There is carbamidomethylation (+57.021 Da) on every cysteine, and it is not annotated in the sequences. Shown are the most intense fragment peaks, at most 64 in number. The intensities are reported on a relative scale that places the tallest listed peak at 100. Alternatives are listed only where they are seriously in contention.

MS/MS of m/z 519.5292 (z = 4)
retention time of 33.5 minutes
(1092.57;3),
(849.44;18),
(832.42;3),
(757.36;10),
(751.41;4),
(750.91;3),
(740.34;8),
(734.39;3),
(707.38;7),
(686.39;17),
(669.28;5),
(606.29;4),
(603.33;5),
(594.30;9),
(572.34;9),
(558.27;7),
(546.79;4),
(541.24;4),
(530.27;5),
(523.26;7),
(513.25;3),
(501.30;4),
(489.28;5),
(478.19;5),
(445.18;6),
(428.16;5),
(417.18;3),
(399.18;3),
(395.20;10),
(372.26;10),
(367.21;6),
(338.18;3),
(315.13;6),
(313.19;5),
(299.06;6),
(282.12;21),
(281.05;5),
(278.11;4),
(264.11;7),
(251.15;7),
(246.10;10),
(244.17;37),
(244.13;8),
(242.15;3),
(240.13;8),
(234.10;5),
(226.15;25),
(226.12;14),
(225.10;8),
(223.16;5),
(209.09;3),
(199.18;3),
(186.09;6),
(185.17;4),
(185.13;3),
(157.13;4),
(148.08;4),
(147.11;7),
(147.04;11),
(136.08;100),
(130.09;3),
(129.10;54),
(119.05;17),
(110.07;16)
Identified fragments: 147.11 (y1 +K), 244.17 (y2 +P), 372.26 (y3 +K), 501.30 (y4 +E), 572.34 (y5 +A), 686.39 (y6 +N), 849.44 (y7 +Y), 489.28 (y8^2+ +K), 1092.57 (y9 +D), 546.79 (y9^2+), 603.33 (y10^2+ +L), 445.18 (b4), 558.27 (b5 +I), 757.36 (b7 +QA), 129.10 (y1-18), 130.09 (y1-17), 226.15 (y2-18), 242.15 (y4-18^2+), 832.42 (y7-17), 750.91 (y13-17^2+), 740.34 (b7-17), 530.27 (a5), 157.13 (internal-AL-28), 185.13 (internal-AL), 186.09 (internal-NA), 223.16 (internal-HI-28), 225.10 (internal-SH), 244.13 (internal-DK), 251.15 (internal-HI), 264.11 (internal-GSH-18), 278.11 (internal-YN), 282.12 (internal-GSH), 313.19 (internal-IQA), 315.13 (internal-NAE), 338.18 (internal-SHI), 395.20 (internal-GSHI), 478.19 (internal-YNAE), 110.07 (immonium H), 136.08 (immonium Y), 751.41 (y13-17^2+ isotope)
ID: YGSHIQALLDKYNAEKPK [99%]
Modifications: none
Precursor mass error: +1.4 ppm
Explained intensity: 76%
Bond coverage: 13 of 17
Source protein: Catalase (CAT, P04040)
Residues: 489-506
Taxon: Homo sapiens
Order not shown by the fragments: Y1-H4, Q6-A7

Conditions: Origin (species): Homo sapiens. Fragmented by HCD.